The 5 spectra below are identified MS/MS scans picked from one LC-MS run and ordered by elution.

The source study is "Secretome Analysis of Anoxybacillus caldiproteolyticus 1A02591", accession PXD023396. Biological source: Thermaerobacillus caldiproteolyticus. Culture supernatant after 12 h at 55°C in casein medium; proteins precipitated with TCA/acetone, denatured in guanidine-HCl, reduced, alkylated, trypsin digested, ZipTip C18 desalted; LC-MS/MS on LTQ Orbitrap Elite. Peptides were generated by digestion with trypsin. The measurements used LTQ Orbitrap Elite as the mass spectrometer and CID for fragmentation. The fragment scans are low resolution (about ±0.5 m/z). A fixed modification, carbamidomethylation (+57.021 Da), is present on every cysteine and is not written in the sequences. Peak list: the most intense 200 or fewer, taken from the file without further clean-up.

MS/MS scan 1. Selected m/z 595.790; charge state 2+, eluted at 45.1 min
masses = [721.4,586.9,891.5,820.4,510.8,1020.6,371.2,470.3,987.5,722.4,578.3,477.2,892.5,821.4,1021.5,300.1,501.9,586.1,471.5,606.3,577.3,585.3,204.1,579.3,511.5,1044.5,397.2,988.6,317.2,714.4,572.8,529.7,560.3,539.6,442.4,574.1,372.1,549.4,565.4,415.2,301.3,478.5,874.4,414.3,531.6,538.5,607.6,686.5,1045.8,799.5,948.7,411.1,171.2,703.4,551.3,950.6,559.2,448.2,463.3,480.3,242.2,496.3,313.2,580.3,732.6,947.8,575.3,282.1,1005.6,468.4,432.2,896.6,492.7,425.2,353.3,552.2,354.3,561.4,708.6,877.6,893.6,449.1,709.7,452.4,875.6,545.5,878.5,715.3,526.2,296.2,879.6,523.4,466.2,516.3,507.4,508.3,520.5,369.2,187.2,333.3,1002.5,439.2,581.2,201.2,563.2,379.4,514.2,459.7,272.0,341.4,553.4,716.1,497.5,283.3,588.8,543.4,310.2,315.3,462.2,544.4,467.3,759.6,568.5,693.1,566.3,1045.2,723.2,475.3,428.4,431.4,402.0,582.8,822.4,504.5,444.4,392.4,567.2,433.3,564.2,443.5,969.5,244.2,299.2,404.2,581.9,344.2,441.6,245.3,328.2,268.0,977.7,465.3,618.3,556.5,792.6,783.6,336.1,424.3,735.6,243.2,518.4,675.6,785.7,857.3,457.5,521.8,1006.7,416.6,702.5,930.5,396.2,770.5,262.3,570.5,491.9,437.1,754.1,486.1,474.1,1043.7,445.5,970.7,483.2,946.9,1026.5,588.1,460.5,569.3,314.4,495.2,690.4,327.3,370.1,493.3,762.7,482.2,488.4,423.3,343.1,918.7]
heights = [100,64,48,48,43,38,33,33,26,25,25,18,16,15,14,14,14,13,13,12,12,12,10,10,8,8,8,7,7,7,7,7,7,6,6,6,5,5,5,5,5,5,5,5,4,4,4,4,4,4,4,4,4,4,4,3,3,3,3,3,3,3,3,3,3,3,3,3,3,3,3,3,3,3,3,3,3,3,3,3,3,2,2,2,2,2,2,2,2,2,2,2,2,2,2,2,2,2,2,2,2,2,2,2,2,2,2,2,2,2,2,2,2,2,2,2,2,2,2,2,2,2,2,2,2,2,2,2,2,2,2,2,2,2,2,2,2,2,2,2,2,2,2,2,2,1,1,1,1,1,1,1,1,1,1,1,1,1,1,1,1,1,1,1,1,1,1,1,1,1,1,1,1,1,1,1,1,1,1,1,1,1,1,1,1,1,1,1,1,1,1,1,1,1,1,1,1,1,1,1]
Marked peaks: 721.4 is y6, 586.9 is precursor-18(2+), 891.5 is y8, 820.4 is y7, 510.8 is y9(2+), 1020.6 is y9, 371.2 is b4, 470.3 is b5, 987.5 is b9, 722.4 is y6 13C, 477.2 is y4, 892.5 is y8 13C, 821.4 is y7 13C, 1021.5 is y9 13C, 300.1 is b3, 501.9 is y9-18(2+), 606.3 is y5, 585.3 is b6, 204.1 is y2, 1044.5 is b10, 988.6 is b9 13C, 317.2 is y3, 714.4 is b7, 372.1 is b4 13C, 171.2 is b2, 703.4 is y6-18, 282.1 is b3-18, 353.3 is b4-18, 715.3 is b7 13C, 1002.5 is y9-18
Leading candidate: AVEAVDECLGK [secure, 99%]
Protein match: 2,3-bisphosphoglycerate-independent phosphoglycerate mutase (gpmI, A0A7W0C0R1) | Neutral mass: 1189.565 Da

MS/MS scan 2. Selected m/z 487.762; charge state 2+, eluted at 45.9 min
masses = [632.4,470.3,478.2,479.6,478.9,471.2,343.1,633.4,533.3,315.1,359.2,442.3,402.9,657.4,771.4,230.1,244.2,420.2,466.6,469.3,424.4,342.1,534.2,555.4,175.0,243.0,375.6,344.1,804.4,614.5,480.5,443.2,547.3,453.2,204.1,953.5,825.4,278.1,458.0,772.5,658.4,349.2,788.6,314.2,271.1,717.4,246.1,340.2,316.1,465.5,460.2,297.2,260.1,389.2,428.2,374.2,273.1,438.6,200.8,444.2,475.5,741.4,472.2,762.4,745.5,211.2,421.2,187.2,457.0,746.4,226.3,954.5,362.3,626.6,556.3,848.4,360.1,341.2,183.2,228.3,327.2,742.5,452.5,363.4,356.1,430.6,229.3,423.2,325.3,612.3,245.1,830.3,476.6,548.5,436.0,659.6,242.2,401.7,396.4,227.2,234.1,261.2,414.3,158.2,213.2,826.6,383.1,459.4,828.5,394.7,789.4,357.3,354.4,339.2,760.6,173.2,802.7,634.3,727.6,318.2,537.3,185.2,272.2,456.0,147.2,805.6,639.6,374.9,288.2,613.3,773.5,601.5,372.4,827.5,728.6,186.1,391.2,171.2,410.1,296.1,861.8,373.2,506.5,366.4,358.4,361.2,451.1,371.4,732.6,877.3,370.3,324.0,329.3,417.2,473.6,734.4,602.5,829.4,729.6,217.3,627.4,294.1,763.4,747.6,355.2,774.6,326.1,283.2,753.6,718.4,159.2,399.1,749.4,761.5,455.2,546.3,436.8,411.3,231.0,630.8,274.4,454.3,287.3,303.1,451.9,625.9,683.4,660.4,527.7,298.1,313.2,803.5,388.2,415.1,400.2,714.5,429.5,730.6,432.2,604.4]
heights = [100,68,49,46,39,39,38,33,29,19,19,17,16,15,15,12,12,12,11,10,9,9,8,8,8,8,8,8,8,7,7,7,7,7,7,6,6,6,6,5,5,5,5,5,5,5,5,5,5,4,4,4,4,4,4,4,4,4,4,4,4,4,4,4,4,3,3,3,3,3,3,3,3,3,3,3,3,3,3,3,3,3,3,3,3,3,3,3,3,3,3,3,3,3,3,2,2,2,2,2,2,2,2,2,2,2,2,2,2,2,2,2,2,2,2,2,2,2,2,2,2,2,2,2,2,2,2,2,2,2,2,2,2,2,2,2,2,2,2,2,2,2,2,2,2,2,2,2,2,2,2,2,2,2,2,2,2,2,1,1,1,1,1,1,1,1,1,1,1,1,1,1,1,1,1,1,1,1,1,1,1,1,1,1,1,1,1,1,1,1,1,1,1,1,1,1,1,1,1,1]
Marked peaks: 632.4 is y6, 479.6 is precursor-17(2+), 478.9 is precursor-18(2+), 343.1 is b4, 633.4 is y6 13C, 533.3 is y5, 315.1 is a4, 442.3 is b5, 230.1 is b3, 420.2 is y4, 534.2 is y5 13C, 555.4 is b6, 349.2 is y3, 741.4 is b8, 745.5 is y7, 421.2 is y4 13C, 556.3 is b6 13C, 234.1 is y2, 828.5 is b9, 537.3 is b6-18, 829.4 is b9 13C
Leading candidate: DGGIVIADSK [secure, 99%]
Protein match: 2-oxoglutarate ferredoxin oxidoreductase subunit alpha (HNR31_003389, A0A7V9Z9W7) | Neutral mass: 973.509 Da

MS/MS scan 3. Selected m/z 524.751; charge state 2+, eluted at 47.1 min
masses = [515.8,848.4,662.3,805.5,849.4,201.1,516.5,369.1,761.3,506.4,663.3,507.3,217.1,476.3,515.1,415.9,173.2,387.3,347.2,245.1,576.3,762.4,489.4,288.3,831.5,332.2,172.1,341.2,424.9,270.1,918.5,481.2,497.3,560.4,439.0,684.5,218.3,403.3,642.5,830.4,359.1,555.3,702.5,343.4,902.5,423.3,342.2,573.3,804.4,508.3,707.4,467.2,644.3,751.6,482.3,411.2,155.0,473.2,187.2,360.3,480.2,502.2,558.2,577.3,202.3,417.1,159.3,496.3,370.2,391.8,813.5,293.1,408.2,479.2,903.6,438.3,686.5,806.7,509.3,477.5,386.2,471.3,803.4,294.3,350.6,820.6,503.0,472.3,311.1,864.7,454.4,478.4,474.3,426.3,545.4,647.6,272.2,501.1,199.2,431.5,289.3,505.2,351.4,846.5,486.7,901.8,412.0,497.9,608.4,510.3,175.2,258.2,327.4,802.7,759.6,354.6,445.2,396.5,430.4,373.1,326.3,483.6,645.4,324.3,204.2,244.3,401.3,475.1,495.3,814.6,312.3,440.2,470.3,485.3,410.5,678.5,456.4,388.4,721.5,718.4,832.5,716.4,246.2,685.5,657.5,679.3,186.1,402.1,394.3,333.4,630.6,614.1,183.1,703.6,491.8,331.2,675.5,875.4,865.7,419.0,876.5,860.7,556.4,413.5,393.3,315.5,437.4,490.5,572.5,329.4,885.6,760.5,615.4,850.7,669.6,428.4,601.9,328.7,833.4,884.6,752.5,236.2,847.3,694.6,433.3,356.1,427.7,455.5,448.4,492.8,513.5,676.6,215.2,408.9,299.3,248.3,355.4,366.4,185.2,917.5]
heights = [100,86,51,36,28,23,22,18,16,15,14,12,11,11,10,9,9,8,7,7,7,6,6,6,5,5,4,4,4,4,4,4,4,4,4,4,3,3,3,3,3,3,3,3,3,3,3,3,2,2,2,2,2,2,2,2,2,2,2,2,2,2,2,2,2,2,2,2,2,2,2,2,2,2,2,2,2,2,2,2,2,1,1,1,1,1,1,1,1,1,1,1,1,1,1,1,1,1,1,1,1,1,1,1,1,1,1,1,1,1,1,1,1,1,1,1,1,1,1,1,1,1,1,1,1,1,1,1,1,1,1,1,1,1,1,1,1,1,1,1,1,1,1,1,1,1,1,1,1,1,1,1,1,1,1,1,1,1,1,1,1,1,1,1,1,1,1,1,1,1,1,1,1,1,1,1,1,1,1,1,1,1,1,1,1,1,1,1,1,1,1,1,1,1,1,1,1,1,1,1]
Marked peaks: 515.8 is precursor-18(2+), 848.4 is y7, 662.3 is y5, 849.4 is y7 13C, 201.1 is b2, 369.1 is b4-18, 761.3 is y6, 663.3 is y5 13C, 476.3 is y4, 415.9 is y7-18(2+), 173.2 is a2, 387.3 is b4, 347.2 is y3, 762.4 is y6 13C, 288.3 is b3, 270.1 is b3-18, 830.4 is y7-18, 555.3 is b5-18, 702.5 is b6, 902.5 is b8, 573.3 is b5, 644.3 is y5-18, 370.2 is b4-18 13C, 903.6 is b8 13C, 477.5 is y4 13C, 645.4 is y5-18 13C, 388.4 is b4 13C, 703.6 is b6 13C, 556.4 is b5-18 13C
Leading candidate: AESVWEEAK [secure, 99%]
Protein match: Metal-dependent carboxypeptidase (HNR31_002281, A0A7V9Z7J1) | Neutral mass: 1047.487 Da

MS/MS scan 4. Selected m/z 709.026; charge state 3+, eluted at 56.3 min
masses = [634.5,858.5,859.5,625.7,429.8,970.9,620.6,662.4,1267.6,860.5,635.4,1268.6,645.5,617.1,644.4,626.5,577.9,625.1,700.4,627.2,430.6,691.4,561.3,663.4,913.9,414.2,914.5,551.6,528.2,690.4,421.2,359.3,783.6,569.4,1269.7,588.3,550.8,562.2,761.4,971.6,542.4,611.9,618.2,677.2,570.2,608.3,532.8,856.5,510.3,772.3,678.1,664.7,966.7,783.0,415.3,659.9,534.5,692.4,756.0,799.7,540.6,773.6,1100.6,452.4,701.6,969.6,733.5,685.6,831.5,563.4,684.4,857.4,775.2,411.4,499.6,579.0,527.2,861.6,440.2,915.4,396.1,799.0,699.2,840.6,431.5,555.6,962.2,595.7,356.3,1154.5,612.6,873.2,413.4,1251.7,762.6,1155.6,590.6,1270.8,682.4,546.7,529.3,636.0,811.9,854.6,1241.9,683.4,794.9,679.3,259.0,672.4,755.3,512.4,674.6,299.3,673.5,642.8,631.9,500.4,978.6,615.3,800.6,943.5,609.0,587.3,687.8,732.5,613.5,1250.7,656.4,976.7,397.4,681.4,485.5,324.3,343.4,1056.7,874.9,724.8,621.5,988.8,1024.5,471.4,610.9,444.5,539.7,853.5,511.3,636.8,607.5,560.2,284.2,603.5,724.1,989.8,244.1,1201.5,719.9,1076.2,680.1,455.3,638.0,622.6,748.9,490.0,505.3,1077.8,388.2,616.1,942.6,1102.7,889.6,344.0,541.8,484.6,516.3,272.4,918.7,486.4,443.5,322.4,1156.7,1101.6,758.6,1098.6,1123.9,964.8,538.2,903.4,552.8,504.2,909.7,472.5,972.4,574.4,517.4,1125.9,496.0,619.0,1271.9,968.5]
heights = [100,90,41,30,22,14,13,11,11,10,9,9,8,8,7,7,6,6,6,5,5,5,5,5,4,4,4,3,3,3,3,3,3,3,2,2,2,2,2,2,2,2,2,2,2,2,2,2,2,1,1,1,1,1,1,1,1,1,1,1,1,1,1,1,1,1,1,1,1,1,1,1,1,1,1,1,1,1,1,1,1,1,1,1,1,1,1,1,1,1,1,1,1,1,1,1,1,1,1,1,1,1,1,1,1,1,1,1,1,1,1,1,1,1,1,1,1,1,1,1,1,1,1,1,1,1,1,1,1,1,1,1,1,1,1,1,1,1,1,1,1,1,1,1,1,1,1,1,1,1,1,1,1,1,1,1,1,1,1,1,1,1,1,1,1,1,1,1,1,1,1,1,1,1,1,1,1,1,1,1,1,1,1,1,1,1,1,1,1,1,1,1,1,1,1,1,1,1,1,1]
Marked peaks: 634.5 is b12(2+), 858.5 is y8, 859.5 is y8 13C, 625.7 is b12-18(2+) or b12-17(2+), 429.8 is y8(2+), 970.9 is y18(2+), 662.4 is y6, 1267.6 is b12, 1268.6 is b12 13C, 644.4 is y6-18, 577.9 is b11(2+), 561.3 is y5, 663.4 is y6 13C, 913.9 is y17(2+), 414.2 is b4, 588.3 is a6, 562.2 is y5 13C, 761.4 is y7, 971.6 is y9, 415.3 is b4 13C
Leading candidate: GQLDDSRPNNGIPVTGESIR [probable, 90%]
Protein match: Peroxiredoxin (HNR31_002113, A0A7V9Z7E9) | Neutral mass: 2124.056 Da

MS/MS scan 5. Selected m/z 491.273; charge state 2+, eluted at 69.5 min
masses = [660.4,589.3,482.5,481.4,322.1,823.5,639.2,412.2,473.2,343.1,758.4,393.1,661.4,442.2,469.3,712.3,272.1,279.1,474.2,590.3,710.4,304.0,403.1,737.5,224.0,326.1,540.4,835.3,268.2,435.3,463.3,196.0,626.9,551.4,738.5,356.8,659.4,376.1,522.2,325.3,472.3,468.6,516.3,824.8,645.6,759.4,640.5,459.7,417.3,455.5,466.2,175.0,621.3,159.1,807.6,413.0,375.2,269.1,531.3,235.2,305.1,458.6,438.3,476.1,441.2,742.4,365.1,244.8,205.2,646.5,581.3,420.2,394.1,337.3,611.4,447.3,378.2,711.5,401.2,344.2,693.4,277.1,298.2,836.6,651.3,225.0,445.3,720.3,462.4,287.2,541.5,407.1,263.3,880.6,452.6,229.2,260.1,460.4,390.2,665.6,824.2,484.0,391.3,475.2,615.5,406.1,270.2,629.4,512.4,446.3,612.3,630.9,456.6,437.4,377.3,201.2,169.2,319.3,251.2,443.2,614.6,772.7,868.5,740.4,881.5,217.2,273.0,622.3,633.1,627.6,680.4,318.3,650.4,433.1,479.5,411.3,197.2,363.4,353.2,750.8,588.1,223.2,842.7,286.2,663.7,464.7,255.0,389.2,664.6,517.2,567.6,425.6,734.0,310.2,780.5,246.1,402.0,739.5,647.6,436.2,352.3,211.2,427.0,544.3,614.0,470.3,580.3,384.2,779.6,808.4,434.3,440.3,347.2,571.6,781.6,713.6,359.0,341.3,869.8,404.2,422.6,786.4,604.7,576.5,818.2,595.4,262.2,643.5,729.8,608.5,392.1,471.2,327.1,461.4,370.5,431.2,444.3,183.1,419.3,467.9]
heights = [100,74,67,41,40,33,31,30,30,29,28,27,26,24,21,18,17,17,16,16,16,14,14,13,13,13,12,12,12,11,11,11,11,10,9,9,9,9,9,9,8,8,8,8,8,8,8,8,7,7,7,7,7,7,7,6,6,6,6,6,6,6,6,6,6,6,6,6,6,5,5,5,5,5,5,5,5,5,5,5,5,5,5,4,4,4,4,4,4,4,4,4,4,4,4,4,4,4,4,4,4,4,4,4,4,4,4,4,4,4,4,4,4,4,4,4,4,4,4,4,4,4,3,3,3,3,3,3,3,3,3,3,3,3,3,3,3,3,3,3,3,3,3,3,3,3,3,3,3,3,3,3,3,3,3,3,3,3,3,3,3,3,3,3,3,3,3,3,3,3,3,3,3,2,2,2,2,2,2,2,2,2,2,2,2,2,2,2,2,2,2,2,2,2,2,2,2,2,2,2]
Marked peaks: 660.4 is y6, 589.3 is y5, 482.5 is precursor-18(2+), 322.1 is b3, 823.5 is y7, 639.2 is b6, 412.2 is y7(2+), 343.1 is y3, 393.1 is b4, 661.4 is y6 13C, 442.2 is y4, 590.3 is y5 13C, 304.0 is b3-18, 835.3 is b8, 522.2 is b5-18, 375.2 is b4-18, 394.1 is b4 13C, 443.2 is y4 13C, 246.1 is y2
Leading candidate: TGYAFVPVK [secure, 99%]
Protein match: Spore germination cell wall hydrolase CwlJ-like protein (HNR31_003248, A0A7W0C074) | Neutral mass: 980.531 Da